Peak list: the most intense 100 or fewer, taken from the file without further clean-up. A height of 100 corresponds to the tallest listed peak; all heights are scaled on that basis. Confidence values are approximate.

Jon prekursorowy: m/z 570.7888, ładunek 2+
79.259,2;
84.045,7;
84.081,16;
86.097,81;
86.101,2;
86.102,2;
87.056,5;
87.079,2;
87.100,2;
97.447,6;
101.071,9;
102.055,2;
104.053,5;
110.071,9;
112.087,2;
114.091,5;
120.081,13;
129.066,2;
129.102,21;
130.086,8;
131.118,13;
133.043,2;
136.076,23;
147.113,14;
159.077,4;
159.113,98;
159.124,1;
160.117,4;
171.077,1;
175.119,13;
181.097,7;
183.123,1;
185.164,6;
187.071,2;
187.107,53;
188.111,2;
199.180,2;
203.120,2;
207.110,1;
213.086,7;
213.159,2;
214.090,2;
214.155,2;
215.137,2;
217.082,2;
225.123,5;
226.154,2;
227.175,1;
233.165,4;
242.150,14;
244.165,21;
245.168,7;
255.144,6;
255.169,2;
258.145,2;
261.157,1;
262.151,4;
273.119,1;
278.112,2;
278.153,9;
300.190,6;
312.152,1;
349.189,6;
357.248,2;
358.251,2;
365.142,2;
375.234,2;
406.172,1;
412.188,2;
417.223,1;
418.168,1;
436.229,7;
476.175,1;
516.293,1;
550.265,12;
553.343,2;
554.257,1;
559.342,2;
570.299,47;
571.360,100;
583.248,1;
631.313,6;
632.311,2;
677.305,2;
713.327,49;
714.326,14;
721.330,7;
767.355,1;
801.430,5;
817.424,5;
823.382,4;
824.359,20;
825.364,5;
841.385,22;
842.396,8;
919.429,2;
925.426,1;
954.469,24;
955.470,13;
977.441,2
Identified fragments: 147.113 is y1, 278.153 is y2, 349.189 is y3, 550.265 is y5, 713.327 is y6, 841.385 is y7, 954.469 is y8, 187.107 is b2, 300.190 is b3, 129.102 is y1-H2O, 130.086 is y1-NH3, 823.382 is y7-H2O, 824.359 is y7-NH3, 412.188 is y7-H2O^2, 977.441 is b9-NH3, 159.113 is a2, 159.077 is SA internal, 185.164 is VL-CO internal, 213.159 is VL internal, 214.155 is LQ-CO internal, 242.150 is LQ internal, 273.119 is NSA internal, 278.112 is YN internal, 365.142 is YNS internal, 406.172 is QYN internal, 84.045 is immonium Q-NH3, 84.081 is immonium K-NH3, 86.097 is immonium L/I, 87.056 is immonium N, 101.071 is immonium Q, 104.053 is immonium M, 136.076 is immonium Y, 160.117 is a2 13C, 188.111 is b2 13C, 714.326 is y6 13C, 825.364 is y7-NH3 13C, 842.396 is y7 13C, 955.470 is y8 13C
Interpretation: SVLQYNSAMK
Conf.: 99%
Modified residues: none
Elemental formula: C49H81N13O16S
Share of listed intensity explained: 61%
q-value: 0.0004
Taxon: Mus musculus
Order not fixed by the main ion series: S1-V2, N6-S7

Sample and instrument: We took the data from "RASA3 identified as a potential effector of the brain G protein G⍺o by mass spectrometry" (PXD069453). The analysed material came from Mus musculus. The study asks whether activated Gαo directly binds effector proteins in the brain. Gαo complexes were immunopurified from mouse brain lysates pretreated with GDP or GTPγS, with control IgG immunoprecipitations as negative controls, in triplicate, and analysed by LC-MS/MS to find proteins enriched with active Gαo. Experimental condition: material: whole brain lysate immunoprecipitate; treatment: anti-Gαo IP, GDP; dose: 100 µM nucleotide; extract: gel plug in-gel tryptic digest. Enzymatic digestion was performed using trypsin. MS/MS on Q Exactive Plus, fragmentation by HCD.